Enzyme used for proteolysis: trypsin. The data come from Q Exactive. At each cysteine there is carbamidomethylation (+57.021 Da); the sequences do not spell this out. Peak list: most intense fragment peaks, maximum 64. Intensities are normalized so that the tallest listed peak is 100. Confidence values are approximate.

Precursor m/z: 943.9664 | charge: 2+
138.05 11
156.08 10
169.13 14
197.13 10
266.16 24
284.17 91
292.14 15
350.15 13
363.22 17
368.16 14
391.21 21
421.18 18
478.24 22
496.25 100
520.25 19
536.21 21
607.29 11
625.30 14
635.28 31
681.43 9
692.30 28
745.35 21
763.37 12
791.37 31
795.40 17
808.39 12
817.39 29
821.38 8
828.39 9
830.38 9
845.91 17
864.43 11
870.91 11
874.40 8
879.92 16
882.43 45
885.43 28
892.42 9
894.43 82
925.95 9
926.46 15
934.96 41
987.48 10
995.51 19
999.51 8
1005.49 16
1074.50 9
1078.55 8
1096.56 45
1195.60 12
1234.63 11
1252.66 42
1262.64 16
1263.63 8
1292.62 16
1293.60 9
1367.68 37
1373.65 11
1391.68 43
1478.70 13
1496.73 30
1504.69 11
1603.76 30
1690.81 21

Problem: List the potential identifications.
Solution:
* VPGHEDGVTISGLEPDHK 0.99

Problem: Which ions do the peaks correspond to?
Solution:
m/z 284.17: y2
m/z 496.25: y4
m/z 625.30: y5
m/z 795.40: y7
m/z 882.43: y8
m/z 995.51: y9
m/z 1096.56: y10
m/z 1252.66: y12
m/z 1367.68: y13
m/z 1496.73: y14
m/z 817.39: y15²⁺
m/z 1690.81: y16
m/z 845.91: y16²⁺
m/z 894.43: y17²⁺
m/z 197.13: b2
m/z 391.21: b4
m/z 520.25: b5
m/z 635.28: b6
m/z 692.30: b7
m/z 791.37: b8
m/z 892.42: b9
m/z 1005.49: b10
m/z 1262.64: b13
m/z 1391.68: b14
m/z 1603.76: b16
m/z 870.91: b17²⁺
m/z 266.16: y2-H2O
m/z 478.24: y4-H2O
m/z 607.29: y5-H2O
m/z 864.43: y8-H2O
m/z 1078.55: y10-H2O
m/z 1234.63: y12-H2O
m/z 1478.70: y14-H2O
m/z 808.39: y15-H2O²⁺
m/z 885.43: y17-H2O²⁺
m/z 874.40: b9-H2O
m/z 987.48: b10-H2O
m/z 169.13: a2
m/z 363.22: a4
m/z 763.37: a8
m/z 934.96: parent-H2O²⁺
m/z 292.14: int PGH
m/z 350.15: int PDH
m/z 421.18: int PGHE
m/z 536.21: int PGHED

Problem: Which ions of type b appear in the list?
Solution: b2, b4, b5, b6, b7, b8, b9, b10, b13, b14, b16 and b17.

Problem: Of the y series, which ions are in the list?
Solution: y2, y4, y5, y7, y8, y9, y10, y12, y13, y14, y15, y16 and y17.

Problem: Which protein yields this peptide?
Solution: Tenascin-X (TNXB, P22105), residues 2240 to 2257.